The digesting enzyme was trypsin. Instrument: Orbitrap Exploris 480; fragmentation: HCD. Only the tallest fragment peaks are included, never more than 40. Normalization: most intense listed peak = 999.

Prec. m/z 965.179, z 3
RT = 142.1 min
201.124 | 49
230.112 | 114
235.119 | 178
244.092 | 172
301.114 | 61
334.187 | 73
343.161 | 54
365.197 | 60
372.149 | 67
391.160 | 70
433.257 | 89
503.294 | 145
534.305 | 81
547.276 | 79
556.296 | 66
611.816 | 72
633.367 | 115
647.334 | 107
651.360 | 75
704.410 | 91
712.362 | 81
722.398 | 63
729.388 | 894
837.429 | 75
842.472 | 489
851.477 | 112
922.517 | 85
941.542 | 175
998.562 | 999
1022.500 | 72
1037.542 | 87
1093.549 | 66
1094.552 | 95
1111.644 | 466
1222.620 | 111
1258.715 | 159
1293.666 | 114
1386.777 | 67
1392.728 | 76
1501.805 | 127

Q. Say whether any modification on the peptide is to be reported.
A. Negative.

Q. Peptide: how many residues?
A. The peptide is 27 residues long.

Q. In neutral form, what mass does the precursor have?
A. 2892.515 Da, the result of (m/z minus 1.00728) times 3.

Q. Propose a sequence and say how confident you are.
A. SIPHVVAFADGQAVDQFIGVLPESQLR
Certainty: 99%

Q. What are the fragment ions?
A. b2 at 201.124, int PH at 235.119, int DQ at 244.092, int DGQ at 301.114, int PHV at 334.187, int VDQ at 343.161, y6++ at 365.197, int ADGQ at 372.149, int DQF at 391.160, int PHVV at 433.257, y4 at 503.294, b5 at 534.305, b12++ at 611.816, b6 at 633.367, b13++ at 647.334, int PHVVAF at 651.360, b7 at 704.410, y6-NH3 at 712.362, y6 at 729.388, y7 at 842.472, b8 at 851.477, b9 at 922.517, y8 at 941.542, y9 at 998.562, b10 at 1037.542, b11 at 1094.552, y10 at 1111.644, b12 at 1222.620, y11 at 1258.715, b13 at 1293.666, y12 at 1386.777, b14 at 1392.728, y13 at 1501.805

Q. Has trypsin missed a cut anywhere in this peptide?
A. The peptide contains none.

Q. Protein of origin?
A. Thioredoxin (Rmet_2636, Q1LK13), residues 73 to 99.

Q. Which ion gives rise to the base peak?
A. Peak at m/z 998.562, assigned y9: the last 9 residues (GVLPESQLR), charge 1+.